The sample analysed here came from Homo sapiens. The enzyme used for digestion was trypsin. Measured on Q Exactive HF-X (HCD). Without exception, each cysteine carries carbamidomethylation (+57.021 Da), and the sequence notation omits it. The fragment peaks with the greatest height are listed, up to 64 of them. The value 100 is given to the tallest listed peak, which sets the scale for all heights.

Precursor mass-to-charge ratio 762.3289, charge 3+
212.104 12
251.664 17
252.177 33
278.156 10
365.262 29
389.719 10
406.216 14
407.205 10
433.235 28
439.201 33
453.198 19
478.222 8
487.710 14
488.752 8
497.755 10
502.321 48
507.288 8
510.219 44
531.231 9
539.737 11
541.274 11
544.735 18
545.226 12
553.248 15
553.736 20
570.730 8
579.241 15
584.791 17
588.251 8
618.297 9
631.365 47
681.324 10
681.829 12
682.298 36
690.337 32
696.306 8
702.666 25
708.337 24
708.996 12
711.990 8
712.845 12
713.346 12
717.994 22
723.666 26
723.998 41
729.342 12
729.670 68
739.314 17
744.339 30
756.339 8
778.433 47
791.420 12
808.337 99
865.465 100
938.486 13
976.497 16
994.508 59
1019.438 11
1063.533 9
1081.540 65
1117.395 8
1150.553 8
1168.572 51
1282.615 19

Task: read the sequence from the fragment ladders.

Since the precursor at m/z 762.3289 has charge 3+, its neutral mass is 2283.965 Da.

The y ions, taken from the C-terminus, build up from water plus a proton (19.018):
y? 252.177: +233.159 = an unread stretch
y? 365.262: +113.085 = L/I
y? 502.321: +137.059 = H
y? 631.365: +129.044 = E
y? 778.433: +147.068 = F
y? 865.465: +87.032 = S
y? 994.508: +129.043 = E
y? 1081.540: +87.032 = S
y? 1168.572: +87.032 = S
y? 1282.615: +114.043 = N
Interval from the last y ion to the full peptide (MH+): 1002.36 = an unread stretch

Reading from the N-terminal end, the b series starts at a proton (1.007):
b? 278.156: +277.149 = an unread stretch
b? 406.216: +128.060 = Q
b? 553.248: +147.032 = M(+15.99)
b? 682.298: +129.050 = E
b? 739.314: +57.016 = G

Given the precursor mass, the b ion at 739.314 and the y ion at 1282.615 break bonds that are 264.05 apart: an unread stretch

These steps get as far as <gap 277.149>QM(ox)EG<gap 264.05>NSSESFEHL<gap 233.159>, leaving the gaps open. Any L could be I.

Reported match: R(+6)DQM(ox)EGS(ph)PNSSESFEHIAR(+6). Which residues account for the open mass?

- R(+6)D: calculated 277.148, observed 277.149
- S(ph)P: calculated 264.051, observed 264.05
- AR(+6): calculated 233.158, observed 233.159
Peptide mass: 2283.962 Da (calculated).

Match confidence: confident, 99%
Identified fragments:
212.104: int PN
251.664: y4++
252.177: y2
278.156: b2
365.262: y3
389.719: y6++
406.216: b3
433.235: y7++
453.198: b8-H3PO4++
488.752: y8-H2O++
497.755: y8++
502.321: y4
510.219: b9-H3PO4++
541.274: y9++
553.248: b4
553.736: b10-H3PO4++
584.791: y10++
618.297: b5-CH4SO
631.365: y5
681.829: y12-NH3++
682.298: b5
690.337: y12++
729.670: p-H3PO4+++
739.314: b6
778.433: y6
808.337: b7-H3PO4
865.465: y7
976.497: y8-H2O
994.508: y8
1019.438: b9-H3PO4
1063.533: y9-H2O
1081.540: y9
1150.553: y10-H2O
1168.572: y10
1282.615: y11